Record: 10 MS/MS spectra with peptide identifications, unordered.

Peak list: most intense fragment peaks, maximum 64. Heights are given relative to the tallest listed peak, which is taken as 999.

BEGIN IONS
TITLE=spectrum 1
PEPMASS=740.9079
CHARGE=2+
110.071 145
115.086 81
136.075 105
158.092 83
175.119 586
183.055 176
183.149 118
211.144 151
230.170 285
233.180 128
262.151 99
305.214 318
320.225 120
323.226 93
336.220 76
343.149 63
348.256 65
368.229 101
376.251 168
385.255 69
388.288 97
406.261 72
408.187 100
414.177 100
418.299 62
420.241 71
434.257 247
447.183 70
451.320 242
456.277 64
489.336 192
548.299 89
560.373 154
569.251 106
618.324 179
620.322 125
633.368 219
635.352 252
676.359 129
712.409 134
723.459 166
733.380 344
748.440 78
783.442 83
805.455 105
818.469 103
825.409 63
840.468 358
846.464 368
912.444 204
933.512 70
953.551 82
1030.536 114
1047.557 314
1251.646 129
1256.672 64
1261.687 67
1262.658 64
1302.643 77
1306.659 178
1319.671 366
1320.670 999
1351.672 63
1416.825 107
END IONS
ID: [TMTpro]-ENQGLPLYSR, probability 99%
Molecular formula: C59[13C]7H106N16[15N]2O20; Explained intensity: 36%
Identified fragments: 175.119: y1 | 262.151: y2 | 635.352: y5 | 748.440: y6 | 805.455: y7 | 933.512: y8 | 1047.557: y9 | 434.257: b1 | 548.299: b2 | 676.359: b3 | 733.380: b4 | 846.464: b5 | 158.092: y1-NH3 | 408.187: y3-NH3 | 618.324: y5-NH3 | 1030.536: y9-NH3 | 406.261: a1 | 818.469: a5 | 136.075: imm Y | 305.214: cleaved tag

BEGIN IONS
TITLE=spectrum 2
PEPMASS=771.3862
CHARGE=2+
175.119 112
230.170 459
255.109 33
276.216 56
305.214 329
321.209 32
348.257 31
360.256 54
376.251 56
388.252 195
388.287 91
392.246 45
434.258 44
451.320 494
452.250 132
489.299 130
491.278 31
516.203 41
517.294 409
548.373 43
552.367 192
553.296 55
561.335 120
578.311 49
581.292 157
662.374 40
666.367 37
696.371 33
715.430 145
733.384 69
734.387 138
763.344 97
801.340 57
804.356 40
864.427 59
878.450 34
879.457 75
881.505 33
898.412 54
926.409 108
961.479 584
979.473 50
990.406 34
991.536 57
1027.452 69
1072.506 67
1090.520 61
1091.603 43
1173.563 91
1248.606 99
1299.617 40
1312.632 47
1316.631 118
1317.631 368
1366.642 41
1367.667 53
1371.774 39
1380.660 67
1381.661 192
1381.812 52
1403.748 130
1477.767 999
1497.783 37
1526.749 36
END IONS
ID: [+304.2071]-M[+15.9949]EPC[+45.9877]YTK[+304.2071], probability 90%
Identified fragments: 451.320: y1 | 552.367: y2 | 715.430: y3 | 864.427: y4 | 961.479: y5 | 1090.520: y6 | 452.250: b1 | 581.292: b2 | 990.406: b5 | 1072.506: y6-H2O | 517.294: b2-CH4SO | 763.344: b4-CH4SO | 926.409: b5-CH4SO | 1027.452: b6-CH4SO | 553.296: a2 | 305.214: cleaved tag

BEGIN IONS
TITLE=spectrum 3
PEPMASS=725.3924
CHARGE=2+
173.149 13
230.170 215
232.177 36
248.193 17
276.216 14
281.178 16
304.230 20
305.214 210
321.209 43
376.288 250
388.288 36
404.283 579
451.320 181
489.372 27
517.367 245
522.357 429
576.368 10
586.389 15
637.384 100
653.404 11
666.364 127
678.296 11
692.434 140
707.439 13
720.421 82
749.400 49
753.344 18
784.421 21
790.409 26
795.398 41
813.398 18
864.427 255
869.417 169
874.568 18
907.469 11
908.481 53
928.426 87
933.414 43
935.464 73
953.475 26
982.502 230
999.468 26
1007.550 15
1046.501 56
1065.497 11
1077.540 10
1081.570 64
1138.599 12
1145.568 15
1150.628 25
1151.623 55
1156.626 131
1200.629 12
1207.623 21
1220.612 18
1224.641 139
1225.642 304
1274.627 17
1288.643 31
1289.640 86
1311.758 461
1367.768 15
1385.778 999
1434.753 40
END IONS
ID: [+304.2071]-VLC[+45.9877]M[+15.9949]DAK[+304.2071], probability 90%
Identified fragments: 451.320: y1 | 522.357: y2 | 637.384: y3 | 784.421: y4 | 933.414: y5 | 1046.501: y6 | 404.283: b1 | 517.367: b2 | 666.364: b3 | 813.398: b4 | 928.426: b5 | 999.468: b6 | 720.421: y4-CH4SO | 869.417: y5-CH4SO | 982.502: y6-CH4SO | 749.400: b4-CH4SO | 864.427: b5-CH4SO | 935.464: b6-CH4SO | 376.288: a1 | 489.372: a2 | 305.214: cleaved tag

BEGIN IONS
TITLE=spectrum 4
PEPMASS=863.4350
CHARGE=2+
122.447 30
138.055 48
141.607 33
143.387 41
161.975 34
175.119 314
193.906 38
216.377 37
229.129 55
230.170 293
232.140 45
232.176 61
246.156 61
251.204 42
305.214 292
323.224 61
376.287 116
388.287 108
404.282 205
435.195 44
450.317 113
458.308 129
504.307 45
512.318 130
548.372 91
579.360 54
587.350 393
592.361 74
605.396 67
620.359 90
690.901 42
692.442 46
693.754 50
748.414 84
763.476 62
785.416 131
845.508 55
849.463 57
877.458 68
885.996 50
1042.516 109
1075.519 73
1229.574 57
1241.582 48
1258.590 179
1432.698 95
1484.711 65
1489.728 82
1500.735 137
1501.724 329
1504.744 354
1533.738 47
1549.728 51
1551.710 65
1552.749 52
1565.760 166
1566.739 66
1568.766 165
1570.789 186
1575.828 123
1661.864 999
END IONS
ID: [TMTpro]-VSEQEM[Oxidation]DEVIAR, probability 99%
Molecular formula: C65[13C]7H121N17[15N]2O27S; Explained intensity: 34%
Identified fragments: 175.119: y1 | 246.156: y2 | 458.308: y4 | 587.350: y5 | 404.282: b1 | 620.359: b3 | 748.414: b4 | 877.458: b5 | 229.129: y2-NH3 | 785.416: y7-CH4SO | 1042.516: y9-CH4SO | 1258.590: y11-CH4SO | 1075.519: b7-CH4SO | 1533.738: b11-H2O | 376.287: a1 | 592.361: a3 | 849.463: a5 | 305.214: cleaved tag

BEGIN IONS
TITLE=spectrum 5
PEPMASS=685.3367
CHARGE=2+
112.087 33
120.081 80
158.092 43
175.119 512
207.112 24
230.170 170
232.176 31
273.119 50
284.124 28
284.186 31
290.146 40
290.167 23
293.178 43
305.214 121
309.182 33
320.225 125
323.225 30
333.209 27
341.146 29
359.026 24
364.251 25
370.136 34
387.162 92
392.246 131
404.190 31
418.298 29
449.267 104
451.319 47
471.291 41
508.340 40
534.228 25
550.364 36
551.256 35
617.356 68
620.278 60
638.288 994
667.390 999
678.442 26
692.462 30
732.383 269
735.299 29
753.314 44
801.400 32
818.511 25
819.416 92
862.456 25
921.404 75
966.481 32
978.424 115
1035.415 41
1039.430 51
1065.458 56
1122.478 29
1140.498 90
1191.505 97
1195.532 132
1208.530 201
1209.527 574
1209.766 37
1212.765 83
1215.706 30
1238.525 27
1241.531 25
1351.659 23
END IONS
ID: [TMTpro]-SGPADSFNDR, probability 99%
Molecular formula: C51[13C]7H89N15[15N]2O21; Explained intensity: 48%
Identified fragments: 175.119: y1 | 290.146: y2 | 404.190: y3 | 551.256: y4 | 638.288: y5 | 753.314: y6 | 921.404: y8 | 978.424: y9 | 392.246: b1 | 449.267: b2 | 617.356: b4 | 732.383: b5 | 819.416: b6 | 966.481: b7 | 158.092: y1-NH3 | 273.119: y2-NH3 | 387.162: y3-NH3 | 534.228: y4-NH3 | 620.278: y5-H2O | 735.299: y6-H2O | 801.400: b6-H2O | 364.251: a1 | 284.124: int PAD | 341.146: int GPAD | 112.087: imm R-NH3 | 120.081: imm F | 305.214: cleaved tag

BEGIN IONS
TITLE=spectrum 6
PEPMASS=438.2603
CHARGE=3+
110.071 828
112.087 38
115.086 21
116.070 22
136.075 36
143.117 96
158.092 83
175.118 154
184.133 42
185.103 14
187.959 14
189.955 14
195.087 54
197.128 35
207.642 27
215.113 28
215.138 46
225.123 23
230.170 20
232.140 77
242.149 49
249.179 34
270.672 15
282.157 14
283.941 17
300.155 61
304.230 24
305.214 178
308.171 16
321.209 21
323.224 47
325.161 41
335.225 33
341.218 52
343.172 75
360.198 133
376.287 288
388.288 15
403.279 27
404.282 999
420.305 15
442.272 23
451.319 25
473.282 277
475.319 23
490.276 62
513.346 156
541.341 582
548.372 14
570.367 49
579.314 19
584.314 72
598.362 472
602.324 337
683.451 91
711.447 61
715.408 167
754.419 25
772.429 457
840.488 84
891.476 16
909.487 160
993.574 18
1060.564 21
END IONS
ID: [TMTpro]-VHGLEIQGR, probability 99%
Molecular formula: C51[13C]7H98N16[15N]2O16; Explained intensity: 86%
Identified fragments: 175.118: y1 | 232.140: y2 | 360.198: y3 | 473.282: y4 | 602.324: y5 | 715.408: y6 | 772.429: y7 | 909.487: y8 | 404.282: b1 | 541.341: b2 | 598.362: b3 | 711.447: b4 | 840.488: b5 | 158.092: y1-NH3 | 215.113: y2-NH3 | 343.172: y3-NH3 | 584.314: y5-H2O | 754.419: y7-H2O | 891.476: y8-H2O | 376.287: a1 | 513.346: a2 | 570.367: a3 | 683.451: a4 | 195.087: int HG | 242.149: int IQ | 300.155: int GLE | 308.171: int HGL | 110.071: imm H | 112.087: imm R-NH3 | 305.214: cleaved tag

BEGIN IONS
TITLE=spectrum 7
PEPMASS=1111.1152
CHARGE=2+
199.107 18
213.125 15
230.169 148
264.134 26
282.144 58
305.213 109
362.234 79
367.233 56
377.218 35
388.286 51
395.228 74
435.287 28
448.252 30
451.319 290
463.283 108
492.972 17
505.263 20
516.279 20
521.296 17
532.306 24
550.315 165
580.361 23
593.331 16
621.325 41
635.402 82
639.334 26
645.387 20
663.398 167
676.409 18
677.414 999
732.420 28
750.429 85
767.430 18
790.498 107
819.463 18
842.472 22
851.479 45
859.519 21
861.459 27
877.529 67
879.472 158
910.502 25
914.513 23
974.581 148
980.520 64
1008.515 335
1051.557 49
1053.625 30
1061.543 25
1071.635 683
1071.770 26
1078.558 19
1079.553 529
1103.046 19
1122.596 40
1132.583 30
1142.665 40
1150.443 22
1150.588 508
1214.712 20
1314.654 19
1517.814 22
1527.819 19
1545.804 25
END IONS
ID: [TMTpro]-GTSLSEEAAPPSLPEK[TMTpro], probability 99%
Molecular formula: C85[13C]14H163N19[15N]4O33; Explained intensity: 87%
Identified fragments: 451.319: y1 | 580.361: y2 | 677.414: y3 | 790.498: y4 | 877.529: y5 | 974.581: y6 | 1071.635: y7 | 1142.665: y8 | 362.234: b1 | 463.283: b2 | 550.315: b3 | 663.398: b4 | 750.429: b5 | 879.472: b6 | 1008.515: b7 | 1079.553: b8 | 1150.588: b9 | 859.519: y5-H2O | 1053.625: y7-H2O | 532.306: b3-H2O | 645.387: b4-H2O | 732.420: b5-H2O | 861.459: b6-H2O | 1061.543: b8-H2O | 1132.583: b9-H2O | 435.287: a2 | 635.402: a4 | 851.479: a6 | 980.520: a7 | 1051.557: a8 | 1122.596: a9 | 264.134: int PPS-H2O | 282.144: int PPS | 395.228: int PPSL | 621.325: int PPSLPE | 305.213: cleaved tag

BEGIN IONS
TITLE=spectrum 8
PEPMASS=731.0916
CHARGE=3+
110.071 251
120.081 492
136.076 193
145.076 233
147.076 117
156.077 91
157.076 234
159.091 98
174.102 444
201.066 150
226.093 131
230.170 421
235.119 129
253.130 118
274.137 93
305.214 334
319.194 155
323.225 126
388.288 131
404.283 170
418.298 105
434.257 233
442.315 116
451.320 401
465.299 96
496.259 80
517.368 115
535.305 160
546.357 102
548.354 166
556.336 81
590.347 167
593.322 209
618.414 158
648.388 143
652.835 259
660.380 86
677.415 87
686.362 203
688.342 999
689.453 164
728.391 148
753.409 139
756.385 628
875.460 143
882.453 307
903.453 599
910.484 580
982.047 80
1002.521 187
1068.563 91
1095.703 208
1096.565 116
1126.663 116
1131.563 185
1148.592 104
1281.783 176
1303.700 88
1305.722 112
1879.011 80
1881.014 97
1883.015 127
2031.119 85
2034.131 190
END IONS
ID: [TMTpro]-ETLFDWPDK[TMTpro]K[TMTpro], probability 99%
Molecular formula: C84[13C]21H162N16[15N]6O27; Explained intensity: 26%
Identified fragments: 451.320: y1 | 442.315: y2++ | 1095.703: y4 | 548.354: y4++ | 1281.783: y5 | 434.257: b1 | 535.305: b2 | 648.388: b3 | 910.484: b5 | 1096.565: b6 | 1068.563: a6 | 120.081: imm F | 159.091: imm W | 305.214: cleaved tag

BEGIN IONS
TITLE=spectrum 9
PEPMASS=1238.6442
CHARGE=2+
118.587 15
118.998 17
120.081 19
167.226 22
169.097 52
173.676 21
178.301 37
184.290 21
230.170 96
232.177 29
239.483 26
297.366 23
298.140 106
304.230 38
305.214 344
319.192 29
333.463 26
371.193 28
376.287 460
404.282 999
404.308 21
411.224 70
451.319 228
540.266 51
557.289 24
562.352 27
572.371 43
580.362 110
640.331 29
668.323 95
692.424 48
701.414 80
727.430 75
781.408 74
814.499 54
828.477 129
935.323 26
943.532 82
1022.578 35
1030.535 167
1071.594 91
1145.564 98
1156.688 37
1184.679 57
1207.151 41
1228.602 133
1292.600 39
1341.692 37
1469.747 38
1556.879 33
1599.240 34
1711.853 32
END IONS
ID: [TMTpro]-VPAELEQIM[Oxidation]DSDTFEK[TMTpro], probability 99%
Molecular formula: C96[13C]14H176N20[15N]4O37S; Explained intensity: 82%
Identified fragments: 451.319: y1 | 580.362: y2 | 727.430: y3 | 828.477: y4 | 1030.535: y6 | 1145.564: y7 | 1292.600: y8 | 404.282: b1 | 572.371: b3 | 701.414: b4 | 814.499: b5 | 943.532: b6 | 1071.594: b7 | 1184.679: b8 | 562.352: y2-H2O | 1228.602: y8-CH4SO | 1341.692: y9-CH4SO | 1469.747: y10-CH4SO | 376.287: a1 | 1156.688: a8 | 169.097: int PA | 298.140: int PAE | 371.193: int LEQ | 411.224: int PAEL | 540.266: int PAELE | 668.323: int PAELEQ | 120.081: imm F | 305.214: cleaved tag

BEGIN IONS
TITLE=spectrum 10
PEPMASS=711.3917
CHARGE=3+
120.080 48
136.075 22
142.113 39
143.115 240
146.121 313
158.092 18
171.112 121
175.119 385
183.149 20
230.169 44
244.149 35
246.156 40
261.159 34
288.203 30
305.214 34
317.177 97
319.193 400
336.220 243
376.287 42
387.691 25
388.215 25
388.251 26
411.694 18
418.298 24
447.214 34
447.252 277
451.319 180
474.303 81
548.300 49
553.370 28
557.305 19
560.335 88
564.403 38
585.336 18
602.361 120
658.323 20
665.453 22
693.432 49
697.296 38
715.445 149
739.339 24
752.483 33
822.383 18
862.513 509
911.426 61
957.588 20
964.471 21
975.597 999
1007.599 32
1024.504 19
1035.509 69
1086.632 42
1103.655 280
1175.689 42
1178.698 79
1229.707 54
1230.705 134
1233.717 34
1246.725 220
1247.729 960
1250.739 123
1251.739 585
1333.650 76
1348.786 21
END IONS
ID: [+304.2071]-AC[+45.9877]VDTALENLSTLK[+304.2071], probability 90%
Identified fragments: 451.319: y1 | 564.403: y2 | 665.453: y3 | 752.483: y4 | 739.339: b4 | 911.426: b6 | 1024.504: b7 | 602.361: y8-H2O++ | 822.383: b5-H2O | 305.214: cleaved tag

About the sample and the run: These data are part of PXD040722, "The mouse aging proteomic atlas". The sample comes from Mus musculus. The digestion used trypsin. Instrument for these spectra: Orbitrap Fusion Lumos.